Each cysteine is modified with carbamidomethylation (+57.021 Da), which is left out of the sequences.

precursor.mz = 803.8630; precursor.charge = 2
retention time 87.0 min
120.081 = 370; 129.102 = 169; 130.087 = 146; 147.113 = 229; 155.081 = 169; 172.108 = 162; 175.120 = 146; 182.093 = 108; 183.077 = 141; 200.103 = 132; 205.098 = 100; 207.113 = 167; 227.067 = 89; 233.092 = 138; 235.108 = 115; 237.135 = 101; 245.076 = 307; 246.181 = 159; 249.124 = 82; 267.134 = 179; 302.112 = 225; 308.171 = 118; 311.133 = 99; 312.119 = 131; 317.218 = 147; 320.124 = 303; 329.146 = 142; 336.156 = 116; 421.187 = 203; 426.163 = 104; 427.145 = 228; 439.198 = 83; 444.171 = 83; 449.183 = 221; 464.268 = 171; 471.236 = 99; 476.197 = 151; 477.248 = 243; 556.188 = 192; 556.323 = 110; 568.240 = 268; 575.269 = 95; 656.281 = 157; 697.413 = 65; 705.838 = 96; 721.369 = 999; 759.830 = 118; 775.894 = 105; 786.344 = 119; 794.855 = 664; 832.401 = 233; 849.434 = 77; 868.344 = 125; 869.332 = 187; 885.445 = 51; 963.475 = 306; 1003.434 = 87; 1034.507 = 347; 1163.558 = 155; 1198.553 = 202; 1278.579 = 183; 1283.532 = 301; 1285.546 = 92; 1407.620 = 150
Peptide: QAEDEANQPFCAVK
Reliability: 0.99
Other possibilities: none in contention
Mods: only the fixed ones | Molecular formula: C67H103N19O25S | Calculated monoisotopic mass: 1605.7093 Da | Mass error: +1.3 ppm | Backbone bonds with an ion: 11 of 13 | Protein match: Protein kinase C delta type (PRKCD, Q05655) | Protein positions: 18-31 | Protein's organism: Homo sapiens | Measured neutral mass: 1605.711 Da | Stretches of unproven order: Q1-A2, P9-F10
Annotated peaks: 120.081: Imm-F, 129.102: y1-H2O, 130.087: y1-NH3, 147.113: y1, 172.108: a2, 182.093: b2-H2O, 183.077: b2-NH3, 200.103: b2, 227.067: int ED-H2O, 245.076: int ED, 246.181: y2, 311.133: b3-H2O, 312.119: b3-NH3, 317.218: y3, 329.146: b3, 426.163: b4-H2O, 427.145: b4-NH3, 444.171: b4, 476.197: int PFCA, 477.248: y4, 556.188: b5-NH3, 721.369: y6, 794.855: precursor-H2O++, 832.401: y7-NH3, 849.434: y7, 868.344: b8-H2O, 869.332: b8-NH3, 963.475: y8, 1034.507: y9, 1163.558: y10, 1278.579: y11, 1407.620: y12

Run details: The biological material was derived from Homo sapiens. The sample: material: peripheral blood mononuclear cell nuclear extract; treatment: none (nuclear proteome); extract: nuclear extract, FASP digest; method: label-free, UPS2 spike-in. Fragment ions were generated by HCD.